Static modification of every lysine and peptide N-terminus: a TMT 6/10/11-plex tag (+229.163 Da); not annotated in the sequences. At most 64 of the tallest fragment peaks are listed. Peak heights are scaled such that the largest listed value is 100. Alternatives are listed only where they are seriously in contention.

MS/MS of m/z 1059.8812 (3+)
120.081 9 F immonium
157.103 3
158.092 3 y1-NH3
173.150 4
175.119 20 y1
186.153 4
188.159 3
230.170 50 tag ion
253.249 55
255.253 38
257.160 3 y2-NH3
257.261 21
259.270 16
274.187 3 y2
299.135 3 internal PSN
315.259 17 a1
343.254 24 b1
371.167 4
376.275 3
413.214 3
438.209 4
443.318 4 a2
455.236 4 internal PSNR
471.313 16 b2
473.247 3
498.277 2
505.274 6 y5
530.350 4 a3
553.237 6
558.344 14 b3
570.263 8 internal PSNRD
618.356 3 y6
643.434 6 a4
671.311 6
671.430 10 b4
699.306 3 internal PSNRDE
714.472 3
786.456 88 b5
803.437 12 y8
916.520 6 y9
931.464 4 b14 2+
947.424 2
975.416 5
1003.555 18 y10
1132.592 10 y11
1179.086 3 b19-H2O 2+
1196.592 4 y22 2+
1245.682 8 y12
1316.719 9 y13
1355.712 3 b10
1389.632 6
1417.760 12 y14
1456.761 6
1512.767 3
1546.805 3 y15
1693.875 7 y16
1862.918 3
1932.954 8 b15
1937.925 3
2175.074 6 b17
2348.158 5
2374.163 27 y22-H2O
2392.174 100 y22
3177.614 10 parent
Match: LQSLDPSNRDEFETALESLGQIGSSVR [almost certain, 99%]
Calculated monoisotopic mass: 3176.6152 Da
Bond coverage: 19 of 26
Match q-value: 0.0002
Protein's organism: Pisum sativum
Stretches of unproven order: P6-D10, G20-Q21, G23-S25

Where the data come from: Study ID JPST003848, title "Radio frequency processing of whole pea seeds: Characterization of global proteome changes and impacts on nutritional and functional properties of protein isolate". Sample from Lathyrus oleraceus subsp. oleraceus. The sample: material: seed protein isolate. The digesting enzyme was trypsin. MS instrument: Q Exactive.